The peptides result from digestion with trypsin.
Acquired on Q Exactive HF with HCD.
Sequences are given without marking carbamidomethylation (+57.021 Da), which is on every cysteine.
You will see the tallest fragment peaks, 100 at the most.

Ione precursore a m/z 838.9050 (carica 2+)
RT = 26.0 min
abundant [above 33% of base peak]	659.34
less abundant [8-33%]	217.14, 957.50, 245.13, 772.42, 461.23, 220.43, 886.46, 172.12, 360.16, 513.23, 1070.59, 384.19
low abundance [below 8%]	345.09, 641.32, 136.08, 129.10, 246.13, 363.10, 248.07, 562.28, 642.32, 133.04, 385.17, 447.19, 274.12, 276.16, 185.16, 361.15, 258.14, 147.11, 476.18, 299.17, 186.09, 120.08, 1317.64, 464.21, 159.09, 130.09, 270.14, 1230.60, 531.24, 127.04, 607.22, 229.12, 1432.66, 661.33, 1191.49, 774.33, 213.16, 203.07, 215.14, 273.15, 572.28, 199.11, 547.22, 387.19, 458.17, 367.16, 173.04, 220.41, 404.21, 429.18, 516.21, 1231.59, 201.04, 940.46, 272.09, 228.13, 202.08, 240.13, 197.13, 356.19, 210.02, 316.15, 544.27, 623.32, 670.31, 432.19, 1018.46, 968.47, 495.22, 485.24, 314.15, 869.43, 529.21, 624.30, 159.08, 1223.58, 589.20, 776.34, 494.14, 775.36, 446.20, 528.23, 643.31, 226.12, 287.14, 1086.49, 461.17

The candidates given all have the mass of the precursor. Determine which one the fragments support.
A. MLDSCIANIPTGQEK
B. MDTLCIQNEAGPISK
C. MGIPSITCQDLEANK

A.

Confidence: secure
Peaks accounted for: 147.11 -> y1 | 276.16 -> y2 | 404.21 -> y3 | 461.23 -> y4 | 562.28 -> y5 | 659.34 -> y6 | 772.42 -> y7 | 886.46 -> y8 | 957.50 -> y9 | 1070.59 -> y10 | 1230.60 -> y11 | 1317.64 -> y12 | 1432.66 -> y13 | 245.13 -> b2 | 360.16 -> b3 | 447.19 -> b4 | 607.22 -> b5 | 1018.46 -> b9 | 129.10 -> y1-H2O | 130.09 -> y1-NH3 | 258.14 -> y2-H2O | 387.19 -> y3-NH3 | 544.27 -> y5-H2O | 641.32 -> y6-H2O | 642.32 -> y6-NH3 | 869.43 -> y8-NH3 | 940.46 -> y9-NH3 | 429.18 -> b4-H2O | 589.20 -> b5-H2O | 217.14 -> a2 | 159.08 -> int TG | 186.09 -> int AN | 199.11 -> int PT | 203.07 -> int DS | 228.13 -> int NI | 229.12 -> int LD | 246.13 -> int CI-CO | 248.07 -> int SC | 274.12 -> int CI | 287.14 -> int TGQ | 299.17 -> int IAN | 316.15 -> int LDS | 345.09 -> int DSC-H2O | 361.15 -> int SCI | 363.10 -> int DSC | 384.19 -> int PTGQ | 432.19 -> int SCIA | 476.18 -> int LDSC | 513.23 -> int PTGQE | 133.04 -> immonium C(cam)